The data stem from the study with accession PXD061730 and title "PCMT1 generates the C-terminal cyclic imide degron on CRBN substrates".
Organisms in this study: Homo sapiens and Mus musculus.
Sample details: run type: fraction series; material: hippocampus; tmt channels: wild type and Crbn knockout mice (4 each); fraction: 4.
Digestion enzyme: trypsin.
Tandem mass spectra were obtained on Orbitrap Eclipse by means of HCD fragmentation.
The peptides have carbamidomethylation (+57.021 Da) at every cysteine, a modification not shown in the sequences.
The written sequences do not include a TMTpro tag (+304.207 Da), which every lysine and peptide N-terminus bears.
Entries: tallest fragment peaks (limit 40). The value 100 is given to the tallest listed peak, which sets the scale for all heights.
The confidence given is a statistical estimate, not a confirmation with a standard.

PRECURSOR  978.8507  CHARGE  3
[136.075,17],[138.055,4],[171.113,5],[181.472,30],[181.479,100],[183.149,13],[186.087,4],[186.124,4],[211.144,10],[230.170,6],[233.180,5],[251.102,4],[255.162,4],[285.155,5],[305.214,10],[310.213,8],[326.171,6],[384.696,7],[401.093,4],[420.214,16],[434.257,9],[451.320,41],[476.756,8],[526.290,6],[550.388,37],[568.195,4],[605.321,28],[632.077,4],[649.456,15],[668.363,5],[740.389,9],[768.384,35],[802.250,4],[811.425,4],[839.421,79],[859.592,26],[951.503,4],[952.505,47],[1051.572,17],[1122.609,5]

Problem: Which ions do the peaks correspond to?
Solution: 136.075 [imm Y], 171.113 [internal-VA], 183.149 [internal-PL-28], 186.087 [internal-AN], 211.144 [internal-PL], 285.155 [internal-VAN], 305.214 [cleaved tag], 310.213 [internal-PLV], 326.171 [internal-DPL], 434.257 [b1], 451.320 [y1], 550.388 [y2], 605.321 [b3], 649.456 [y3], 740.389 [a4], 768.384 [b4], 811.425 [a5], 839.421 [b5], 859.592 [y5], 952.505 [b6], 1051.572 [b7], 1122.609 [b8]

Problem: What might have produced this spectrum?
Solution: EGNYAIVANVESMDYDPLVVK
Reliability: confident, 99%